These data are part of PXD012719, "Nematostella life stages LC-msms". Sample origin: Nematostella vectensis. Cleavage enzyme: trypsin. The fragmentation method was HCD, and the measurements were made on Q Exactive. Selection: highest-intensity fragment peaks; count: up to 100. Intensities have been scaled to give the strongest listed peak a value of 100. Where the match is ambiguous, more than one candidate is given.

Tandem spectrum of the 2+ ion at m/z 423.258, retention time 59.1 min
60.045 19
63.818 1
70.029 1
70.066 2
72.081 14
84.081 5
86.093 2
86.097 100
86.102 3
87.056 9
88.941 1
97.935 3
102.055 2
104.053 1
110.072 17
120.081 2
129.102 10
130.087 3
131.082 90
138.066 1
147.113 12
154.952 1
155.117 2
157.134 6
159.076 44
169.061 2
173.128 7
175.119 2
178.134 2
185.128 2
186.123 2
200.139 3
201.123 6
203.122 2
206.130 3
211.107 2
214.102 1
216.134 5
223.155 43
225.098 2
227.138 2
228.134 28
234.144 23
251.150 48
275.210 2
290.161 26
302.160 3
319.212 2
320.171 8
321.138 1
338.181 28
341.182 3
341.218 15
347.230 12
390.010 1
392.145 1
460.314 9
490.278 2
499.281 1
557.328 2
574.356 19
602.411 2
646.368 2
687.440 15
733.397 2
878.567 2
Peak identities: 86.097 is imm. L/I; 131.082 is a2; 159.076 is b2; 228.134 is LN internal; 234.144 is y2; 60.045 is a1; 574.356 is y5; 341.218 is LNI internal; 687.440 is y6; 147.113 is y1; 347.230 is y3; 129.102 is y1-18; 87.056 is imm. N; 460.314 is y4; 173.128 is IS-28 internal; 201.123 is IS internal; 157.134 is AL-28 internal; 84.081 is imm. K-17; 216.134 is y2-18; 130.087 is y1-17; 200.139 is LN-28 internal; 185.128 is AL internal; 557.328 is y5-17
Peptide: SALNIISK
Assignment confidence: 99%
Mods: none; Explained intensity: 64%; Bonds covered: 6 of 7; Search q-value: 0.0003; Residues the ladder does not order: S1-A2